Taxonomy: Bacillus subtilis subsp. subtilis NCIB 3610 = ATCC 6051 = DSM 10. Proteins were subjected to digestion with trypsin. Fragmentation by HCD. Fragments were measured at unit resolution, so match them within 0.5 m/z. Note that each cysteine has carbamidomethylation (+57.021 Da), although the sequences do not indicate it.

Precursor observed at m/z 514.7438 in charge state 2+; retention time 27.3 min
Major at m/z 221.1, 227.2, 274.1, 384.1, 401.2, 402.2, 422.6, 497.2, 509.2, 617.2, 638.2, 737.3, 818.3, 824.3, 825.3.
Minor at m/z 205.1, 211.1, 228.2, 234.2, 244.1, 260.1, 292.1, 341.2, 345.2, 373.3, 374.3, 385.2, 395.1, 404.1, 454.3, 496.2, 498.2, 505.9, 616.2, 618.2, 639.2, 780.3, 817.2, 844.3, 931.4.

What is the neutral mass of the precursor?
1027.473 Da, calculated as (m/z − 1.00728) × 2.

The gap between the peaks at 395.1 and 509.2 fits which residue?
They sit 114.1 apart, and that matches asparagine (N) (residue mass 114.0).

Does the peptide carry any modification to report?
No, none.

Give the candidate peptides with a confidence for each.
{"GFSVENGYR": "very strong"}

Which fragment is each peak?
ion	m/z
b2	205.1
b3-18	274.1
b3	292.1
y3	395.1
parent-18^2	505.9
y4	509.2
b6-18	616.2
b6-17	617.2
y5	638.2
y5+i	639.2
y6	737.3
y7	824.3
y7+i	825.3